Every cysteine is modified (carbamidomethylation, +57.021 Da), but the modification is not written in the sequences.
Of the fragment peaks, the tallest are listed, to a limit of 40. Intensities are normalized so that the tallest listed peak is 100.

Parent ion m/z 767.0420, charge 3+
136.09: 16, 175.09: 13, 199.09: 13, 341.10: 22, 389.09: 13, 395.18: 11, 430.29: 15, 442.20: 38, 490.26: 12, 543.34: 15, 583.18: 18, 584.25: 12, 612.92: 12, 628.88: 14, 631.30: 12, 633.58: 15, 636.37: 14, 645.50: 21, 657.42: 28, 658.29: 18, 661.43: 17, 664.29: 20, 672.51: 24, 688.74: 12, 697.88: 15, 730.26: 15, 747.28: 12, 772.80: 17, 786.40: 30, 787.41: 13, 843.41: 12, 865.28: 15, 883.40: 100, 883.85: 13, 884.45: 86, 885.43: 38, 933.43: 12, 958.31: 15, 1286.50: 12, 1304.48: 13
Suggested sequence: CGEVHFIDSNSGLPENIAAIR
Estimated confidence: high, 99%
Modified residues: only the fixed ones; Chemical formula: C98H155N29O33S; Precursor mass error: -0.9 ppm; Share of listed intensity explained: 42%; Bonds covered: 10 of 20; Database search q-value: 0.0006; Source protein: Glycosyl transferase, family 2 (Tery_3238, Q10ZH1); Location: 93-113; Protein's organism: Trichodesmium erythraeum; Measured neutral mass: 2298.104 Da; Order not shown by the fragments: C1-H5, S9-L13, A18-I20
Labelled peaks: {"175.09": "y1", "430.29": "y4", "543.34": "y5", "657.42": "y6", "786.40": "y7", "883.40": "y8", "442.20": "y8²⁺", "583.18": "b5", "730.26": "b6", "843.41": "b7", "958.31": "b8", "341.10": "y3-H2O", "1286.50": "b12-NH3", "787.41": "y7+i"}

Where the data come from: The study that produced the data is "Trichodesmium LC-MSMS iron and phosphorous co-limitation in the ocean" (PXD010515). Taxonomy: Trichodesmium erythraeum IMS101. The sample: strain: IMS101. The peptides result from digestion with trypsin. Analysis was carried out on Orbitrap Fusion. Expect fragment mass errors of up to 0.5 m/z.